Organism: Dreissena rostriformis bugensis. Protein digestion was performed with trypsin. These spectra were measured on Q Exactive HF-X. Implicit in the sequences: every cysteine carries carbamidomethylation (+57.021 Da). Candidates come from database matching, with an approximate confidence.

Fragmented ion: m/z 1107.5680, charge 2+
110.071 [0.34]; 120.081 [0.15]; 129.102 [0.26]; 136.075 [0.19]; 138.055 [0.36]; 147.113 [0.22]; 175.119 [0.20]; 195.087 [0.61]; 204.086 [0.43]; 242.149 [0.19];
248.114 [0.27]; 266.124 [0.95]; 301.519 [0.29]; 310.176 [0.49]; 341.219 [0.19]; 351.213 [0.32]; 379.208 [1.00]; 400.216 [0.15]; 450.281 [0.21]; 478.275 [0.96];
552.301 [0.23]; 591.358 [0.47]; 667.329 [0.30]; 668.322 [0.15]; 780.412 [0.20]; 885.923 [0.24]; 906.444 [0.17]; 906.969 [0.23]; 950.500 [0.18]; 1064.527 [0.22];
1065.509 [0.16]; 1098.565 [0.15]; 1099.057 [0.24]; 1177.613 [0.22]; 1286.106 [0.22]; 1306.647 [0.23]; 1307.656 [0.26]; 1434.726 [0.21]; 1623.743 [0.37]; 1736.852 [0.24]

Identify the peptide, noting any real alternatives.
HGAIVLTEENLEQIDELYK (confidence 99%)

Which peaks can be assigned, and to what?
  110.071 H immonium
  129.102 y1-H2O
  136.075 Y immonium
  147.113 y1
  195.087 b2
  242.149 QI internal
  248.114 b3-H2O
  266.124 b3
  310.176 y2
  341.219 GAIV internal
  351.213 a4
  379.208 b4
  450.281 a5
  478.275 b5
  552.301 y4
  591.358 b6
  667.329 y5
  780.412 y6
  950.500 b9
  1064.527 b10
  1098.565 parent-H2O++
  1099.057 parent-NH3++
  1177.613 b11
  1306.647 b12
  1307.656 b12 isotope
  1434.726 b13
  1736.852 y14

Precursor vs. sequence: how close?
Calculated m/z: 1107.5681; error: -0.1 ppm.

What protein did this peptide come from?
Caprin-1 dimerization domain-containing protein (DPMN_009859, A0A9D4N0E9, Dreissena polymorpha), residues 245 to 263 (shared; other genes: 1).

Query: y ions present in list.
y1, y2, y4, y5, y6 and y14.

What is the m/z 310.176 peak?
The m/z 310.176 peak is y2, meaning the last 2 residues (YK), charge 1+.